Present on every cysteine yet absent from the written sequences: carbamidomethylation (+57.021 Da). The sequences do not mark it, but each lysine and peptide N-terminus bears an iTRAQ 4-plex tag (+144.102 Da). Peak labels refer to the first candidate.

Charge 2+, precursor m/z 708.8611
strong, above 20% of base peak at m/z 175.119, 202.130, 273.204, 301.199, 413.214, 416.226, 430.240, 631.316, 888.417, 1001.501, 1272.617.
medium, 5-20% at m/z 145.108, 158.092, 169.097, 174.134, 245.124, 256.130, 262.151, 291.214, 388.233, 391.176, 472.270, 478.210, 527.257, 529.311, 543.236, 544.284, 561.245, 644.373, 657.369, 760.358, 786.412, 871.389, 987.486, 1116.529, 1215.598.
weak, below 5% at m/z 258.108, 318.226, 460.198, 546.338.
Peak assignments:
- 175.119: y1
- 262.151: y2
- 430.240: y4
- 544.284: y5
- 631.316: y6
- 760.358: y7
- 888.417: y8
- 1001.501: y9
- 1116.529: y10
- 1215.598: y11
- 202.130: b1
- 301.199: b2
- 416.226: b3
- 529.311: b4
- 657.369: b5
- 786.412: b6
- 987.486: b8
- 158.092: y1-NH3
- 245.124: y2-NH3
- 413.214: y4-NH3
- 527.257: y5-NH3
- 871.389: y8-NH3
- 174.134: a1
- 273.204: a2
- 388.233: a3
- 169.097: int(PA)
- 256.130: int(PAS)
- 258.108: int(QE)
- 145.108: cleaved tag
Proposed sequence: GVDLQESNPASR, 99%
Modified residues: only the fixed ones
Calculated mass: 1415.7127 Da
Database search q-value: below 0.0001
Source protein: Ras-related protein Rab-5C (Rab5c, P35278)
Residues: 199-210
Neutral mass: 1415.708 Da
Stretches of unproven order: P9-A10

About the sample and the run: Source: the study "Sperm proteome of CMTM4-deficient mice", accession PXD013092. Species sampled: Mus musculus. Proteins were subjected to digestion with trypsin. For these measurements the instrument was Q Exactive.